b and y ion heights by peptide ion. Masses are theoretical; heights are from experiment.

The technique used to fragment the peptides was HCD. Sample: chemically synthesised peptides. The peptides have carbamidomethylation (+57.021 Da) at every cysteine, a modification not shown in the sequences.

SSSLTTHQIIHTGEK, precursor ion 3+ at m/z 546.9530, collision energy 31
147.113 9 y1
175.071 23 b2
262.103 2 b3
286.145 2 y5^2
333.177 6 y3
434.225 12 y4
463.259 1 y8^2
531.788 23 y9^2
571.283 18 y5
582.312 15 y10^2
603.317 2 b11^2
632.836 57 y11^2
684.367 12 y6
689.378 31 y12^2
732.894 100 y13^2
776.410 25 y14^2
797.452 10 y7
842.400 2 b8
925.510 10 y8
1062.569 6 y9
1068.568 1 b10

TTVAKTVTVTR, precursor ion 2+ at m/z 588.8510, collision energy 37
175.119 8 y1
203.103 33 b2
276.167 4 y2
302.171 13 b3
373.208 4 b4
375.235 3 y3
402.751 8 y7^2
438.269 7 y8^2
476.283 18 y4
487.803 8 y9^2
501.303 2 b5
538.327 5 y10^2
575.351 29 y5
602.351 3 b6
676.399 100 y6
701.419 1 b7
804.494 55 y7
875.531 77 y8
974.599 27 y9
1075.647 1 y10

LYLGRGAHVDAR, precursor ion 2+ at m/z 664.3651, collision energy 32
175.119 9 y1
246.156 100 y2
277.155 6 b2
361.183 2 y3
363.188 1 y7^2
390.239 1 b3
434.743 2 b8^2
460.251 1 y4
469.749 1 y9^2
526.291 1 y10^2
541.791 4 b10^2
577.309 2 b11^2
597.310 2 y5
603.361 2 b5
607.823 1 y11^2
668.347 1 y6
725.369 5 y7
731.420 1 b7
868.479 2 b8
967.547 2 b9
1082.574 59 b10
1153.611 2 b11

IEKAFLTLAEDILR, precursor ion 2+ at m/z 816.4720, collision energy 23
175.119 7 y1
243.134 9 b2
288.203 4 y2
371.229 18 b3
401.287 11 y3
442.266 37 b4
516.314 9 y4
589.334 28 b5
645.357 17 y5
695.409 100 y12^2
702.419 42 b6
716.394 39 y6
759.930 19 y13^2
803.466 22 b7
829.478 31 y7
916.550 20 b8
930.525 58 y8
987.587 10 b9
1043.609 41 y9
1116.630 5 b10
1190.678 43 y10
1231.657 5 b11
1261.715 34 y11
1344.741 2 b12
1389.810 4 y12
1457.825 2 b13